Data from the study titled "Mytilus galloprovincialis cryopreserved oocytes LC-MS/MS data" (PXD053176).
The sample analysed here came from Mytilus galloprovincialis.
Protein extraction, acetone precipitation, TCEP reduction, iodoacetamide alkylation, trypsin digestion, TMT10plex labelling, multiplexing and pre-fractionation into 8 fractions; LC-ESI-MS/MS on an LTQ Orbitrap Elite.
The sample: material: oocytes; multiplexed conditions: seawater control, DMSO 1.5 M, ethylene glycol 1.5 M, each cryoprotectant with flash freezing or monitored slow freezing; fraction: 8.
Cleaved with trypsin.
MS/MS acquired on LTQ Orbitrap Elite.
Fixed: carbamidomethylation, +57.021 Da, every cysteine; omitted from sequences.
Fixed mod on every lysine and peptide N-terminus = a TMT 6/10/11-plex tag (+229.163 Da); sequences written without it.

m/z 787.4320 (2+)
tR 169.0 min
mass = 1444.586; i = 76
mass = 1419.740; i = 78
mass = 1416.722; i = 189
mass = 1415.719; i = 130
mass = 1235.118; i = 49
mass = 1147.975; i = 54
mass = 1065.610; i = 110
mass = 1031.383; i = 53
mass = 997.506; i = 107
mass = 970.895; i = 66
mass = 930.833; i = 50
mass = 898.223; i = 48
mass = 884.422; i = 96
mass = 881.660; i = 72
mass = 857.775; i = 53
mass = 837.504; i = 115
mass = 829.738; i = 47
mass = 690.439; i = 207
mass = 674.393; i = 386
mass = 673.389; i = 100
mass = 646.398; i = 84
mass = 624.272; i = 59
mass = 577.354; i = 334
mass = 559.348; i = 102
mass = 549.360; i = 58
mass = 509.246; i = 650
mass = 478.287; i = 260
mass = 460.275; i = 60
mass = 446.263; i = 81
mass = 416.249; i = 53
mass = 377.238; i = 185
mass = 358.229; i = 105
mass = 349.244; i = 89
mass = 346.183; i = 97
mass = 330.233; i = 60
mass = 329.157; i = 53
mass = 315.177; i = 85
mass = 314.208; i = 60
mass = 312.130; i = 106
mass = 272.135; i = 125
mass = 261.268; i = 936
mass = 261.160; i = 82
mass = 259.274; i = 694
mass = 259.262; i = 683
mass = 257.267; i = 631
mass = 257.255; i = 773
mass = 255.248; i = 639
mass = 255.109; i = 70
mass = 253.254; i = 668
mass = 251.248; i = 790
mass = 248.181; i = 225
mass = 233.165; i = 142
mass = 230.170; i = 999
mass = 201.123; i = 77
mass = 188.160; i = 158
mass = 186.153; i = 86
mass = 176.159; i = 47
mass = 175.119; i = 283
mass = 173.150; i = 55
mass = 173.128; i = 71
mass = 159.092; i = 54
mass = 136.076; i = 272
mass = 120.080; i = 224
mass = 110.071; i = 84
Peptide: FTVLFIDYGNR (prob. 0.99)
Modifications: only the fixed ones | Calculated monoisotopic mass: 1572.8503 Da | Intensity explained: 34% | Bond coverage: 9 of 10 | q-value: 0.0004 | Protein match: Staphylococcal nuclease domain-containing protein 1 (MGAL_10B092222A, A0A8B6CGD1) | Protein positions: 807-817 | Neutral mass: 1572.849 Da
Ion assignments:
120.080 imm(F)
136.076 imm(Y)
175.119 y1
230.170 whole tag
272.135 y2-NH3
314.208 int TVL
329.157 y3-NH3
346.183 y3
349.244 a1
377.238 b1
460.275 b2-H2O
478.287 b2
509.246 y4
549.360 a3
559.348 b3-H2O
577.354 b3
624.272 y5
690.439 b4
837.504 b5
884.422 y7
997.506 y8
1065.610 b7